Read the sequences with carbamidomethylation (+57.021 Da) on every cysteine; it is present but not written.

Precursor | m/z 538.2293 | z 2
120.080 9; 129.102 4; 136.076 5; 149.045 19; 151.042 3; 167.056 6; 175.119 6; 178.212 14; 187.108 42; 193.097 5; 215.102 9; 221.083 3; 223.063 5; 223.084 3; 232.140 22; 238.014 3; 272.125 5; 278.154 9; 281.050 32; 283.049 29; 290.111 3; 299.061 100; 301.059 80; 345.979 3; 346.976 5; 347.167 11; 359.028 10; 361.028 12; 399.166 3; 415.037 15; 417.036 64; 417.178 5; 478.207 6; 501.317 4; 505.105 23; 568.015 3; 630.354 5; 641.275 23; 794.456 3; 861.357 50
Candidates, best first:
1. DVGYYMN[Deamidated]GR - very strong
Error: +0.0 ppm; Matched intensity: 28%; Bond coverage: 7 of 8; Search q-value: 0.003; Protein match: 39S ribosomal protein L41, mitochondrial (LOC113508896, A0A7E5X3U1); Position in protein: 62-70; Organism: Trichoplusia ni; Observed mass: 1074.444 Da; Order taken from the database: D1-V2
Annotation:
136.08,imm. Y
175.12,y(1)+
187.11,a(2)+
215.10,b(2)+
232.14,y(2)+
272.13,b(3)+
347.17,y(3)+
417.18,b(4)-H2O+
478.21,y(4)+
641.28,y(5)+
861.36,y(7)+

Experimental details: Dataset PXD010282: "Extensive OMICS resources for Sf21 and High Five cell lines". The study covers Spodoptera frugiperda and Trichoplusia ni. The sample: strain: High Five; material: cells; extract: tryptic peptides, high pH reversed-phase prefractionated; method: MaxQuant Andromeda peak list, HCD FTMS. Enzyme: trypsin. Multiply charged fragments may be listed at their singly charged m/z, since the data were charge-deconvoluted.